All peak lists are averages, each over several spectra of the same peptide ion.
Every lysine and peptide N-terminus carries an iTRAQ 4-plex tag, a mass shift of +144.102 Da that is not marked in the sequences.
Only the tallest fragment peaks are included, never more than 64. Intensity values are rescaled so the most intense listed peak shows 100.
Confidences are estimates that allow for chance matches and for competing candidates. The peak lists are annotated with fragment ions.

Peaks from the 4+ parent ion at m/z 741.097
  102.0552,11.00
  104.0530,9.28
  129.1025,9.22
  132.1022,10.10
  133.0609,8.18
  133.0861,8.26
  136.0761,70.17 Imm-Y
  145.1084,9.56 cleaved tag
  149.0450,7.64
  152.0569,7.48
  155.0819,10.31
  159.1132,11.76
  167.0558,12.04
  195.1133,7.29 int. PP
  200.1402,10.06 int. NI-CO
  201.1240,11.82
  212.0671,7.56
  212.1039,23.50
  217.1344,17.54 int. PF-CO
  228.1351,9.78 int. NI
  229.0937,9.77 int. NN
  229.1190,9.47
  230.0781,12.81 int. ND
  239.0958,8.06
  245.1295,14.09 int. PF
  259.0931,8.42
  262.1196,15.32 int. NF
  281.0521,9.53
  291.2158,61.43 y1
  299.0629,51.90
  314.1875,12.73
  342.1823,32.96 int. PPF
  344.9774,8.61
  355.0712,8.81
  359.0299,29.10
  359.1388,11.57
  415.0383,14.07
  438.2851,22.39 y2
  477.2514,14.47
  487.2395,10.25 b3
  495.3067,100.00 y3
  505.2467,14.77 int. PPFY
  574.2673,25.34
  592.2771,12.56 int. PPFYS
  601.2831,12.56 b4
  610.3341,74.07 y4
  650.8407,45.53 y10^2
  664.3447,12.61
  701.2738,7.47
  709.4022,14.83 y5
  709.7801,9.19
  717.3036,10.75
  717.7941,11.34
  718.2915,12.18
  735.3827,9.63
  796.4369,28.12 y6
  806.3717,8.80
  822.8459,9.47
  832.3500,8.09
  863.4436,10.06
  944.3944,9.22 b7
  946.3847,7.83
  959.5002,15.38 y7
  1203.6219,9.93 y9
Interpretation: NNNNDNNNDNFNIPPFYSVDGFK, 0.99
Modified residues: only the fixed ones
Calculated monoisotopic mass: 2960.3569 Da
Explained intensity: 57%
Bonds covered: 12 of 22

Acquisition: Species of origin: Plasmodium falciparum. The experiment used HCD for fragmentation.